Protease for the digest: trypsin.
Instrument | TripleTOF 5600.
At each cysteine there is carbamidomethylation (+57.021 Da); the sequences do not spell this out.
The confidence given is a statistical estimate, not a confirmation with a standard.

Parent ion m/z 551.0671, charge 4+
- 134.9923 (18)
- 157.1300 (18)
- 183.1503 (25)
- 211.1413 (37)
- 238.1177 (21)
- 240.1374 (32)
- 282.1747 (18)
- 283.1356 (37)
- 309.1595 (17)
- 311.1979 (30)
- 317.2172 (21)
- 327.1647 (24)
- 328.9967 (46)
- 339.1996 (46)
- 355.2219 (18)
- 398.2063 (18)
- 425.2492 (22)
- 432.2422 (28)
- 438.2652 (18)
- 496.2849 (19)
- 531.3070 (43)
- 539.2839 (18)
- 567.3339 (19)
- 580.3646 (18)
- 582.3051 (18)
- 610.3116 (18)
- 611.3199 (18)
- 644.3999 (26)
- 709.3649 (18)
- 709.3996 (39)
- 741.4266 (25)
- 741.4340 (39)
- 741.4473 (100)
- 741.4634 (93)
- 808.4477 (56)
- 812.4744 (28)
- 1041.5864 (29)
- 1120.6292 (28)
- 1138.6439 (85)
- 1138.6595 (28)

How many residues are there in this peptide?
Residue count: 24.

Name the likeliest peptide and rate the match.
ALGEPAAVVVGVPGTAAPLVDGLK
Probability correct: 99%

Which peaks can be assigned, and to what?
y(3) 317.2172, y(4) 432.2422, y(5) 531.3070, y(6) 644.3999, y(7) 741.4473, y(8) 812.4744, y(11) 1041.5864, y(12) 1138.6439, b(6) 539.2839, b(7) 610.3116, b(8) 709.3996, b(9) 808.4477, y(12)-H2O 1120.6292, a(2) 157.1300, internal-PL 211.1413, internal-PGTA 327.1647, internal-PAAV 339.1996, internal-PAAVV 438.2652

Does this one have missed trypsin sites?
None.

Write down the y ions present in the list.
y3, y4, y5, y6, y7, y8, y11 and y12.

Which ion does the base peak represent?
The identity of the m/z 741.4473 peak is y(7): the last 7 residues (PLVDGLK), charge 1+.

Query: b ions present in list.
b6, b7, b8 and b9.